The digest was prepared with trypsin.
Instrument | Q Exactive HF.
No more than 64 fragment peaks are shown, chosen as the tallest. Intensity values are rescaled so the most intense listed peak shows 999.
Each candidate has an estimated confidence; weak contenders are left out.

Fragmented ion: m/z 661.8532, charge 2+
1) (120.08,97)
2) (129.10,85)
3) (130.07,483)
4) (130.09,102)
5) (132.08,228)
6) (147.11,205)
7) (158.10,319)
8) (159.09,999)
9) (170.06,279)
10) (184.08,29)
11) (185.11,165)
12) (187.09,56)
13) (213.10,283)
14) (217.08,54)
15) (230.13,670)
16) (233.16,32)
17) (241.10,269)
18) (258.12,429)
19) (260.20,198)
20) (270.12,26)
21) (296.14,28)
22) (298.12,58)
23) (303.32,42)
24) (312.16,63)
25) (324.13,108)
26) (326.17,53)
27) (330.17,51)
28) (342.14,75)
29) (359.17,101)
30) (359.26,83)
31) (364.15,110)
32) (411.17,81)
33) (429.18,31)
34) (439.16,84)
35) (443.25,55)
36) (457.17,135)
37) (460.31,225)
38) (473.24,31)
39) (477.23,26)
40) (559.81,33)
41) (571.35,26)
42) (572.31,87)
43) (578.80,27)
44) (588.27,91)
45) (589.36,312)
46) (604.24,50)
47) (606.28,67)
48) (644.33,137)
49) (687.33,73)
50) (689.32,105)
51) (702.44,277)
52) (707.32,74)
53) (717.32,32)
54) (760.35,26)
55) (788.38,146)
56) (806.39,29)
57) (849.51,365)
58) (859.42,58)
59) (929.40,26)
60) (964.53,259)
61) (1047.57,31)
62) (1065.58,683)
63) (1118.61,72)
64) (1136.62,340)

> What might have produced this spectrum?
* WATDFIETVIK (confidence 0.99)

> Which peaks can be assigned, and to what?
{"159.09": "imm(W)", "1065.58": "y9", "230.13": "a2", "258.12": "b2", "849.51": "y7", "1136.62": "y10", "589.36": "y5", "702.44": "y6", "964.53": "y8", "460.31": "y4", "147.11": "y1", "260.20": "y2", "364.15": "TDF internal", "130.09": "y1-NH3", "359.17": "b3", "120.08": "imm(F)", "129.10": "y1-H2O", "359.26": "y3", "1118.61": "y10-H2O", "312.16": "ETV-H2O internal", "443.25": "IETV internal", "217.08": "TD internal", "330.17": "ETV internal", "559.81": "y10-H2O^2", "1047.57": "y9-H2O", "571.35": "y5-H2O", "477.23": "TDFI internal"}

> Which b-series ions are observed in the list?
b2 and b3.

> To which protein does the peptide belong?
ATP-citrate synthase (ATP-citrate (Pro-S-)-lyase) (NAMH_0714, B9L917, Nautilia profundicola), residues 400 to 410.

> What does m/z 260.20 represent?
Assignment for m/z 260.20: y2, i.e. the last 2 residues (IK), charge 1+.